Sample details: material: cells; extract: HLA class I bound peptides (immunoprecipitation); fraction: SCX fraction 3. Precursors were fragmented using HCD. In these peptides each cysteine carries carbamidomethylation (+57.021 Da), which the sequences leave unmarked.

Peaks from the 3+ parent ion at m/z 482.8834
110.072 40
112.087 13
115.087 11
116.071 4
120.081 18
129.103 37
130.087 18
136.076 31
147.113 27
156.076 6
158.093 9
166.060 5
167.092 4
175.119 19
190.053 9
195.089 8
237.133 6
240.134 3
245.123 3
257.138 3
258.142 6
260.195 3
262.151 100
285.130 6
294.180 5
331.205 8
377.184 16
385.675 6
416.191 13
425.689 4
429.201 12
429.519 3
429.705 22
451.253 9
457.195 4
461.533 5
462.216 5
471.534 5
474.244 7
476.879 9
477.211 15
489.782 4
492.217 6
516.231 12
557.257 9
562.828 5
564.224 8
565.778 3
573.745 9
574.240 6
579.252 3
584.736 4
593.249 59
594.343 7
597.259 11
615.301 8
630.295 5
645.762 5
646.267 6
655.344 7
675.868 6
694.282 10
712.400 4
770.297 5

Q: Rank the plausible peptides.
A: GSRDYDRGYDSR (very high)

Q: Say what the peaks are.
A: 175.119 is y1; 262.151 is y2; 597.259 is y5; 516.231 is y8 2+; 573.745 is y9 2+; 416.191 is b4; 579.252 is b5; 694.282 is b6; 425.689 is b7 2+; 593.249 is b10 2+; 158.093 is y1-NH3; 245.123 is y2-NH3; 584.736 is b10-NH3 2+; 476.879 is p-H2O 3+; 477.211 is p-NH3 3+; 492.217 is int(YDRG); 112.087 is immonium R-NH3; 136.076 is immonium Y

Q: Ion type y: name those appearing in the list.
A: y1, y2, y5, y8 and y9.

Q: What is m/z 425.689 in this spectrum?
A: Identity of m/z 425.689: b7 2+ - the first 7 residues (GSRDYDR), charge 2+.